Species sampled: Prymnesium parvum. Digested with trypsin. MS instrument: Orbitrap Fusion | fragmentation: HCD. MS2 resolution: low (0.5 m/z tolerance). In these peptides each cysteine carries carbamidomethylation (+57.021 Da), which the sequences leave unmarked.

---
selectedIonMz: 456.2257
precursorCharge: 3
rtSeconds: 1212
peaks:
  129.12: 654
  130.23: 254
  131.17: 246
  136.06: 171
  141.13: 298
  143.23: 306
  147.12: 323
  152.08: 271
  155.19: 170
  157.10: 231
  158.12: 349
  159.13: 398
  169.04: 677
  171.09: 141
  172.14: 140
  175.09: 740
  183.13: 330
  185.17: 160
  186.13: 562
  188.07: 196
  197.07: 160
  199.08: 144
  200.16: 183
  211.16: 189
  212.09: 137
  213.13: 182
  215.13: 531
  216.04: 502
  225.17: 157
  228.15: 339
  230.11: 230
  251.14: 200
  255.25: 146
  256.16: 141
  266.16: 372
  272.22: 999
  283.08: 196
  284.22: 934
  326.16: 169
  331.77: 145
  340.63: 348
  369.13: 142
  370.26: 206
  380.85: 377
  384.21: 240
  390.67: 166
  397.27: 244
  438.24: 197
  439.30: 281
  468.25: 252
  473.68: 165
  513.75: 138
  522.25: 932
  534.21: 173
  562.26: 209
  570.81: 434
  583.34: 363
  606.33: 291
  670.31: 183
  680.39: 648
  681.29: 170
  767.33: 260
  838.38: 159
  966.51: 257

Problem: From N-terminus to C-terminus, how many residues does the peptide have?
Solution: It has 14 residues.

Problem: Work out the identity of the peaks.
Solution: y_1 at 147.12; y_2 at 284.22; y_3 at 397.27; y_4 at 468.25; y_5 at 583.34; y_6 at 680.39; y_8 at 838.38; y_10 at 966.51; y_11++ at 534.21; b_2 at 186.13; y_1-H2O at 129.12; y_2-H2O at 266.16; b_2-NH3 at 169.04; b_3-NH3 at 283.08; a_2 at 158.12; a_3 at 272.22; y_7++ or b_4-NH3 at 384.21; y_7 or b_9-NH3 at 767.33; y_6 iso1 at 681.29

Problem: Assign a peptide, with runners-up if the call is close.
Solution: GQNTGAASPDALHK
Posterior probability: 99%

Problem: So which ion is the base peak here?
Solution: m/z 272.22 is due to a_3, that is, the first 3 residues (GQN), charge 1+, minus CO.